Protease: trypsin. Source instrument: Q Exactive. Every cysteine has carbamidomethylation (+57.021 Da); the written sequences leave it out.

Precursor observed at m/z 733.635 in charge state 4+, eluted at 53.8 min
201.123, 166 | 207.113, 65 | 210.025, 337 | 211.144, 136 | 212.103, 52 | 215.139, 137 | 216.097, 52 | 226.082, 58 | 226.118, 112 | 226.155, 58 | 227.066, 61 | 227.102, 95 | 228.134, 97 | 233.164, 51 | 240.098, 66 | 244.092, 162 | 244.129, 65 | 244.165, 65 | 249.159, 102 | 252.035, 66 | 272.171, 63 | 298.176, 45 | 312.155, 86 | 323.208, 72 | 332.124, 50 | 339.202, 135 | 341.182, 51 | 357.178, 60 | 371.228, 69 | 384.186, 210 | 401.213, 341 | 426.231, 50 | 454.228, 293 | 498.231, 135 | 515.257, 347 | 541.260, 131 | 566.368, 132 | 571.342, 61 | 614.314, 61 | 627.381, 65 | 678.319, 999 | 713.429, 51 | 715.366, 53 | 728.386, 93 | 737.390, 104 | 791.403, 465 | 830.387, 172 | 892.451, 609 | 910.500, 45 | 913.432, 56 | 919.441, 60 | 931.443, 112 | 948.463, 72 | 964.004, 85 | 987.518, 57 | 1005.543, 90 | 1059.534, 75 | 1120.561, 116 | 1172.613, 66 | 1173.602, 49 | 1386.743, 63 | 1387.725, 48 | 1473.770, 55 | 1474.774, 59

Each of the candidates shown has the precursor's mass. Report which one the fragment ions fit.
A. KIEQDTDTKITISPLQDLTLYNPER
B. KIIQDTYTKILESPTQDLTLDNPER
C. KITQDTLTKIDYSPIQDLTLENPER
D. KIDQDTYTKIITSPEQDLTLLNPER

KIEQDTDTKITISPLQDLTLYNPER (A). The b and y ions that match come to 18 for A, 2 for B, 3 for C and 2 for D.

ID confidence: 99%
Interpreted peaks: 201.123 (internal IS) | 211.144 (internal PL) | 212.103 (internal NP) | 215.139 (internal IT) | 216.097 (internal QD-CO) | 227.102 (internal PE) | 244.092 (internal QD) | 298.176 (internal ISP) | 339.202 (internal PLQ) | 357.178 (internal LQD) | 371.228 (b3) | 384.186 (y3-NH3) | 401.213 (y3) | 426.231 (internal SPLQ) | 454.228 (internal PLQD) | 498.231 (y4-NH3) | 515.257 (y4) | 614.314 (b5) | 678.319 (y5) | 715.366 (b6) | 728.386 (b13-H2O^2) | 737.390 (b13^2) | 791.403 (y6) | 830.387 (b7) | 892.451 (y7) | 913.432 (b8-H2O) | 931.443 (b8) | 964.004 (b17^2) | 987.518 (y8-H2O) | 1005.543 (y8) | 1059.534 (b9) | 1120.561 (y9) | 1172.613 (b10) | 1386.743 (b12) | 1473.770 (b13) | 1474.774 (b13+i)